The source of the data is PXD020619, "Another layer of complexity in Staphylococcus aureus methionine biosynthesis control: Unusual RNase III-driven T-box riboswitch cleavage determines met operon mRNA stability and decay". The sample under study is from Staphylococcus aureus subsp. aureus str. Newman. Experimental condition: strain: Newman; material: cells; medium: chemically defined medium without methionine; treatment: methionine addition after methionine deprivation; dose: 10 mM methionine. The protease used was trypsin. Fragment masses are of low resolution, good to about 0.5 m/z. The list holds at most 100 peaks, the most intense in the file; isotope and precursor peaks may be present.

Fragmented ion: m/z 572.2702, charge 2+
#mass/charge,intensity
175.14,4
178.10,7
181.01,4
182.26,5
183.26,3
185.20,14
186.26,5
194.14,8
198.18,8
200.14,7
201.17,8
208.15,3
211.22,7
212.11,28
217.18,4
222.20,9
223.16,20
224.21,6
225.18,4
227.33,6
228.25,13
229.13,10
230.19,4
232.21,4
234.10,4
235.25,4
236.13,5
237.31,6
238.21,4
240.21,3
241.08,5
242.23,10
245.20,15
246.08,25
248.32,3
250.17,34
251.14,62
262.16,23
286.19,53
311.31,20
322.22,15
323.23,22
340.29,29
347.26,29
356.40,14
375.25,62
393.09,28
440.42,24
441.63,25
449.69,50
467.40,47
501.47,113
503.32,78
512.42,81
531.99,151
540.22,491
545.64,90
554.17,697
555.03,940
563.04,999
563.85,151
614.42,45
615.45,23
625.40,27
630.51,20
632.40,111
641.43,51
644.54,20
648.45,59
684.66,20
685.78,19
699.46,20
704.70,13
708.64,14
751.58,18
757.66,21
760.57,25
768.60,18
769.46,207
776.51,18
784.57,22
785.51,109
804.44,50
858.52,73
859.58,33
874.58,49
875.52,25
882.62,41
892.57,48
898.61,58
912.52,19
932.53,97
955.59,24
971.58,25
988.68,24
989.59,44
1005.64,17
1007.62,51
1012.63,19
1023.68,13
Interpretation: M[+15.9949]NIHEYQGK[+8.0142]
How sure: firm, 99%
Monoisotopic mass: 1142.5270 Da | Precursor error: -1.0 ppm | Bonds covered: 7 of 8 | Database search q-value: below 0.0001 | Source protein: Succinate--CoA ligase [ADP-forming] subunit beta (sucC, A6QGE5) | Position in protein: 1-9 | Neutral mass: 1142.526 Da | Stretches of unproven order: M1-N2
Fragment annotation: 212.11 = y2, 262.16 = b2, 323.23 = y3-NH3, 340.29 = y3, 347.26 = a3, 375.25 = b3, 503.32 = y4, 512.42 = b4, 563.04 = prec-H2O^2+, 614.42 = y5-H2O, 632.40 = y5, 641.43 = b5, 769.46 = y6, 804.44 = b6, 882.62 = y7, 932.53 = b7, 971.58 = b8-H2O, 989.59 = b8